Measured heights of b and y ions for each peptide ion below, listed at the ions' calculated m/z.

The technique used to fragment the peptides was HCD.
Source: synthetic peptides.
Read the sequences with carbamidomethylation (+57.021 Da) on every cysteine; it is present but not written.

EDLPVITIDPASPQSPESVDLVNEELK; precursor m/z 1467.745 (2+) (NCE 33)
(554.282 100) b5; (358.161 67) b3; (632.325 56) y5
(844.477 46) y7; (1683.844 36) y15; (245.077 35) b2
(768.414 29) b7; (959.504 25) y8

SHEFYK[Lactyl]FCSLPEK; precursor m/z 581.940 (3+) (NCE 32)
(373.208 100) y3; (573.324 26) y5; (664.273 25) b5
(501.209 24) b4; (354.141 24) b3; (225.098 22) b2
(864.389 20) b6; (147.113 18) y1; (486.292 10) y4
(1011.457 8) b7; (432.698 7) b6++; (276.155 7) y2
(506.232 1) b7++

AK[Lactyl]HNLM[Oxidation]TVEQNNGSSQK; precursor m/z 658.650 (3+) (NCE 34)
(181.605 100) y3++; (636.346 58) b5; (783.365 50) y14++
(783.382 50) b6; (506.257 49) y5; (523.262 41) b4
(147.113 39) y1; (884.429 36) b7; (449.235 33) y4
(362.203 28) y3; (275.171 27) y2; (1112.541 24) b9
(392.195 24) b6++

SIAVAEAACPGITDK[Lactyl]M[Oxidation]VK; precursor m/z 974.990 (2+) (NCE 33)
(1076.566 100) y9; (272.160 86) b3; (201.123 48) b2
(809.407 26) y6; (593.333 23) y4; (371.229 20) b4
(393.217 13) y3; (708.360 11) y5; (979.513 11) y8
(642.346 9) b7; (442.266 9) b5; (571.309 7) b6
(147.113 6) y1; (713.383 6) b8; (922.491 5) y7
(538.786 3) y9++; (246.181 2) y2

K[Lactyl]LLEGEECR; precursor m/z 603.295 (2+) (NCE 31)
(314.207 100) b2; (175.119 70) y1; (427.292 69) b3
(650.256 13) y5; (556.334 4) b4; (1005.467 3) y8
(436.224 3) b7++; (613.356 2) b5; (892.383 2) y7
(446.695 1) y7++

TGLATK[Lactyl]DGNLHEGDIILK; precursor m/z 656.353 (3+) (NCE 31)
(343.198 100) b4; (147.113 22) y1; (272.160 11) b3
(848.449 8) y15++; (159.076 8) b2; (812.931 7) y14++
(187.144 5) y3++; (260.197 5) y2; (373.281 5) y3
(604.835 5) y11++; (762.407 5) y13++; (924.515 3) y8
(1037.599 3) y9; (462.761 2) y8++; (1151.642 2) y10
(787.456 2) y7; (655.323 2) b12++; (1043.537 1) b10
(1208.663 1) y11; (741.347 1) b14++; (1323.690 1) y12
(662.349 1) y12++

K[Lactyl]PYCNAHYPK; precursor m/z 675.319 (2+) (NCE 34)
(244.166 100) y2; (147.113 26) y1; (407.229 19) y3
(461.239 18) b3; (298.176 11) b2; (544.288 9) y4
(729.368 8) y6; (615.325 3) y5

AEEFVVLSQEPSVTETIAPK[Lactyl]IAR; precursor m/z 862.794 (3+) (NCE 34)
(656.409 100) y5; (727.446 83) y6; (175.119 68) y1
(941.578 42) y8; (1171.668 40) y10; (840.530 38) y7
(1070.620 27) y9; (477.198 27) b4; (330.130 26) b3
(201.087 25) b2; (1454.821 20) y13; (576.266 20) b5
(675.335 9) b6; (788.419 9) b7; (328.708 8) y5++

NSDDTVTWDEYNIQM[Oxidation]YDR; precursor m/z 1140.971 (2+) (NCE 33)
(175.119 100) y1; (202.082 75) b2; (1362.563 58) y10
(1649.690 54) y12; (533.184 49) b5; (432.136 43) b4
(290.146 35) y2; (728.303 34) y5; (600.245 29) y4
(1548.642 27) y11; (1118.494 24) y8

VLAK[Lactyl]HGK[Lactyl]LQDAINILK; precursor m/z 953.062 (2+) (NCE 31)
(260.197 100) y2; (147.113 80) y1; (653.362 79) b11++
(487.324 66) y4; (213.160 55) b2; (878.509 48) b7
(711.409 48) y12++; (1284.752 47) y11; (617.843 47) b10++
(991.594 43) b8; (621.372 40) b5; (1421.811 38) y12
(1305.716 38) b11; (1532.843 33) b13; (811.467 32) y13++
(671.445 32) y6; (823.467 31) b14++; (766.925 30) b13++
(484.313 30) b4; (373.281 26) y3; (1234.679 23) b10
(1027.615 22) y9; (1418.800 22) b12; (1119.652 22) b9
(678.393 22) b6; (846.986 20) y14++; (284.197 16) b3
(914.531 15) y8; (903.528 13) y15++; (600.408 10) y5
(709.904 10) b12++; (1645.927 9) b14; (560.330 9) b9++
(786.472 8) y7; (1227.731 5) y10; (880.009 4) b15++
(1692.964 3) y14; (1621.927 1) y13

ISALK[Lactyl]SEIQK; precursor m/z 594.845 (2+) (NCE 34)
(604.330 100) y5; (804.446 92) y6; (1075.599 81) y9
(917.530 53) y7; (988.567 49) y8; (147.113 46) y1
(201.123 42) b2; (272.160 31) b3; (388.255 29) y3
(275.171 27) y2; (385.245 15) b4; (459.269 15) y7++
(402.727 10) y6++; (517.298 10) y4; (801.435 6) b7

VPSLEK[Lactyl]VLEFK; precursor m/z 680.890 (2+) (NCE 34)
(147.113 100) y1; (1164.651 58) y9; (631.356 42) y10++
(294.181 41) y2; (1077.619 39) y8; (964.535 35) y7
(536.308 26) y4; (835.492 22) y6; (726.403 22) b6
(197.128 21) b2; (635.376 19) y5; (534.303 18) b9++
(423.224 14) y3; (1261.704 11) y10; (284.160 7) b3
(363.705 5) b6++; (526.287 4) b5

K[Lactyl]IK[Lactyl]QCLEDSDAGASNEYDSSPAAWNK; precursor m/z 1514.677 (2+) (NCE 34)
(686.362 100) y6; (514.324 89) b3; (518.272 56) y4
(261.156 53) y2; (314.207 46) b2; (642.382 44) b4
(860.426 36) y8; (447.235 35) y3